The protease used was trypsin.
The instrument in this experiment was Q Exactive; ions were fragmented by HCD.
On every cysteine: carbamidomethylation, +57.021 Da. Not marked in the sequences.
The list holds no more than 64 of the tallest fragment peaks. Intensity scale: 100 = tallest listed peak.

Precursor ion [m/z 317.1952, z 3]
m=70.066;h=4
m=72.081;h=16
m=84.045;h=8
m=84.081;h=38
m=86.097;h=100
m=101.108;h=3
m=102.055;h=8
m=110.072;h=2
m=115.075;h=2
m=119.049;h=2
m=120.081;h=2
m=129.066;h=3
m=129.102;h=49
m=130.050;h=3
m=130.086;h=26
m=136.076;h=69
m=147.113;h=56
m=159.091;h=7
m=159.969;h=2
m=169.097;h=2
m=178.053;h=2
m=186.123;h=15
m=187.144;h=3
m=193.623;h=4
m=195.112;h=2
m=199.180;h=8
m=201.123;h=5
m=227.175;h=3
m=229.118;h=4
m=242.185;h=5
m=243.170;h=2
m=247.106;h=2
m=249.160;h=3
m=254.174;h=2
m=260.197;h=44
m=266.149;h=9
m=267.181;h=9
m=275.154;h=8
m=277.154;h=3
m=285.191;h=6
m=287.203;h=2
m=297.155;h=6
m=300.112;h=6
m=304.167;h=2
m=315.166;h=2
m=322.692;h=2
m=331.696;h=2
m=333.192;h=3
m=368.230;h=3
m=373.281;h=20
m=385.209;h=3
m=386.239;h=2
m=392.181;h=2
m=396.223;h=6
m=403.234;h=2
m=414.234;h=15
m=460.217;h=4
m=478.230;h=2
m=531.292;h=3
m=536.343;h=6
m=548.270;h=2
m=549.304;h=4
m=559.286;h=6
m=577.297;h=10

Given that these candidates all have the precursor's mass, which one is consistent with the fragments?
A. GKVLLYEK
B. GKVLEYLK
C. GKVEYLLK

C - GKVEYLLK.

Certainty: 99%
Interpreted peaks: {"147.113": "y1 +K", "260.197": "y2 +L", "373.281": "y3 +L", "187.144": "y3²⁺", "536.343": "y4 +Y", "186.123": "b2 +GK", "285.191": "b3 +V", "414.234": "b4 +E", "577.297": "b5 +Y", "129.102": "y1-H2O", "130.086": "y1-NH3", "242.185": "y2-H2O", "243.170": "y2-NH3", "169.097": "b2-NH3", "267.181": "b3-H2O", "396.223": "b4-H2O", "559.286": "b5-H2O", "386.239": "a4", "549.304": "a5", "199.180": "internal LL-CO", "201.123": "internal VE-CO", "227.175": "internal LL", "229.118": "internal VE", "249.160": "internal YL-CO", "277.154": "internal YL", "392.181": "internal VEY", "72.081": "V immonium", "84.045": "E-H2O immonium", "84.081": "K-NH3 immonium", "86.097": "L/I immonium", "101.108": "K immonium", "102.055": "E immonium", "136.076": "Y immonium"}